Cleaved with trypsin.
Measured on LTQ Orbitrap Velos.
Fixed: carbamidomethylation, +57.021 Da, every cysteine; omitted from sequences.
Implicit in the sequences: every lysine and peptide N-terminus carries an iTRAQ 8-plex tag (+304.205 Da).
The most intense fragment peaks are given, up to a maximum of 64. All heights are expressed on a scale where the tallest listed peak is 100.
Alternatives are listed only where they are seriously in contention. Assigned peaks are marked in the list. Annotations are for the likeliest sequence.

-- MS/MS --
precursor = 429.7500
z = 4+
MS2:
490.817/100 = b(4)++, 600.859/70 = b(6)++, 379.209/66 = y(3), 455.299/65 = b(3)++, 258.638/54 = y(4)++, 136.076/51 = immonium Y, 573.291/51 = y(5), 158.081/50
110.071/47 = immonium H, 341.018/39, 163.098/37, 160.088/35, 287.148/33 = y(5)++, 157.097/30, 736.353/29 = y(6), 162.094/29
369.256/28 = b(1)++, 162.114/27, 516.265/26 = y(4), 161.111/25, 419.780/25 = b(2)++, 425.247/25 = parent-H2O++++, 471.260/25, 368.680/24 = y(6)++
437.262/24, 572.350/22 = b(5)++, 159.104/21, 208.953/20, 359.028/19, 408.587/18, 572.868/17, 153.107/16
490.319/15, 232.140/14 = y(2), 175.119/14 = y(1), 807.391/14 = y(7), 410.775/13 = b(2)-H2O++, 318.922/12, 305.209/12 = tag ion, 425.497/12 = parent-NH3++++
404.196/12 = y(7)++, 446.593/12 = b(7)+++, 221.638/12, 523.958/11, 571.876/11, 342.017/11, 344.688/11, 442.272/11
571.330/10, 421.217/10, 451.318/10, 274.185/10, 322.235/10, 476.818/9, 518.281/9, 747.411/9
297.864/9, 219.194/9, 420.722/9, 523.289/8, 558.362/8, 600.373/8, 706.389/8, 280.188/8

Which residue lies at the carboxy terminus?
The residue is arginine (R).

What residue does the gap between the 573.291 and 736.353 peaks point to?
Taking the difference yields 163.062, in agreement with tyrosine (Y), residue mass 163.063.

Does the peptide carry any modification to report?
No.

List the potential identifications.
* KTAAYGHFGR: 0.99

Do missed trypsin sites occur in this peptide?
The enzyme failed to cut after K1, giving a count of 1.